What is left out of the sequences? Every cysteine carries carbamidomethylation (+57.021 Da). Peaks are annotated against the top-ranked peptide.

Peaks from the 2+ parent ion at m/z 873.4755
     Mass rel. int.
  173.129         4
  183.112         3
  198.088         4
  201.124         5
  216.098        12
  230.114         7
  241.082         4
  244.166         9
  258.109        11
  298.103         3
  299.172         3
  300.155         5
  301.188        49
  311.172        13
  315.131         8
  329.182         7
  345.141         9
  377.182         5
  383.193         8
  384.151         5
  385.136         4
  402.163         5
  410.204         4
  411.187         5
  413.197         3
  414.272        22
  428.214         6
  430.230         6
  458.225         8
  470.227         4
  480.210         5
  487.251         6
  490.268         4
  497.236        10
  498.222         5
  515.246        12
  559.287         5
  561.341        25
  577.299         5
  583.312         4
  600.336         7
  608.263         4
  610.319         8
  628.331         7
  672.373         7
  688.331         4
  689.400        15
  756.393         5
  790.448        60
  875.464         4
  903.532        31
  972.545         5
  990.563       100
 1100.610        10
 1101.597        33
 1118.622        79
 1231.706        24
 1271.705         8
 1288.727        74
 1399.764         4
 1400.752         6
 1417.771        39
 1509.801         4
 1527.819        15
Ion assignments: a2 at 173.129 | b2-18 at 183.112 | internal SQ-18 at 198.088 | b2 at 201.124 | internal SQ at 216.098 | internal TQ at 230.114 | y2 at 244.166 | internal QE at 258.109 | internal GLQ at 299.172 | internal EGL at 300.155 | y3 at 301.188 | b3-18 at 311.172 | internal QEG at 315.131 | b3 at 329.182 | internal SQE at 345.141 | internal TQF at 377.182 | internal SQEG at 402.163 | y4 at 414.272 | internal QEGL at 428.214 | a4 at 430.230 | b4 at 458.225 | a5 at 487.251 | internal ITQF at 490.268 | b5-18 at 497.236 | b5-17 at 498.222 | b5 at 515.246 | y5 at 561.341 | a6 at 600.336 | b6-18 at 610.319 | b6 at 628.331 | y6-17 at 672.373 | y6 at 689.400 | b7 at 756.393 | y7 at 790.448 | y8 at 903.532 | y9-18 at 972.545 | y9 at 990.563 | y10-18 at 1100.610 | y10-17 at 1101.597 | y10 at 1118.622 | y11 at 1231.706 | y12-17 at 1271.705 | y12 at 1288.727 | y13-18 at 1399.764 | y13-17 at 1400.752 | y13 at 1417.771 | y14-18 at 1527.819
Call: LSQEGLQSITQFIGPK (confidence 0.99)
Modified residues: none; Formula: C78H128N20O25; Theoretical neutral mass: 1744.9359 Da; Error: +0.3 ppm; Bonds covered: 13 of 15; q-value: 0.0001; Order not fixed by the main ion series: L1-S2, P15-K16

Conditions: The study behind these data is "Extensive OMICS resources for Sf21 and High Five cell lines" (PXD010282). Species listed for the study: Spodoptera frugiperda and Trichoplusia ni. The sample: strain: High Five; material: cells; extract: tryptic peptides, high pH reversed-phase prefractionated; method: MaxQuant Andromeda peak list, HCD FTMS. The digestion used trypsin. Note that fragments of known charge are reported as if singly charged.